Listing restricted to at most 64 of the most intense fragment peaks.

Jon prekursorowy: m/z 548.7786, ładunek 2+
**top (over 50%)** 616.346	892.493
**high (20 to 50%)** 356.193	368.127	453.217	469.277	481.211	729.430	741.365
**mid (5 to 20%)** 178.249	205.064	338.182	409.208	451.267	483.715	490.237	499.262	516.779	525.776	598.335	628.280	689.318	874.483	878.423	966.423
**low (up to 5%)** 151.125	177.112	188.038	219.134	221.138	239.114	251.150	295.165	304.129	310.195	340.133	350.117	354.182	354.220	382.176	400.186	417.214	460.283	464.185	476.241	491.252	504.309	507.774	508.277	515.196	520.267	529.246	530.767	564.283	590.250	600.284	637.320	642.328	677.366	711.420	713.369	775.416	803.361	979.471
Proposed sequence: GM[Oxidation]YIFLHTV, 99%
Error: +0.3 ppm
Share of listed intensity explained: 82%
Cleavages seen: 8 of 8
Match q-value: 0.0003
Protein match: ORM1-like protein 3 (ORMDL3, Q8N138)
Precursor neutral mass: 1095.543 Da
Order taken from the database: none
Marked peaks:
b2	205.064
y2	219.134
HT internal	239.114
LH internal	251.150
b3-CH4SO	304.129
y3-H2O	338.182
a3	340.133
b3-H2O	350.117
y3	356.193
b3	368.127
b4-CH4SO	417.214
y4-H2O	451.267
a4	453.217
y4	469.277
b4	481.211
b8²⁺	490.237
prec-CH4SO²⁺	516.779
y8²⁺	520.267
b5-CH4SO	564.283
y5-H2O	598.335
a5	600.284
y5	616.346
b5	628.280
b6-CH4SO	677.366
y6-H2O	711.420
a6	713.369
y6	729.430
b6	741.365
y7-H2O	874.483
b7	878.423
y7	892.493
b8	979.471

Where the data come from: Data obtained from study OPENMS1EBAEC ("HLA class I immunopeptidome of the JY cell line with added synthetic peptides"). The sample comes from Homo sapiens. Take into account that no protease digestion was applied to these peptides. Fragment ions were generated by CID.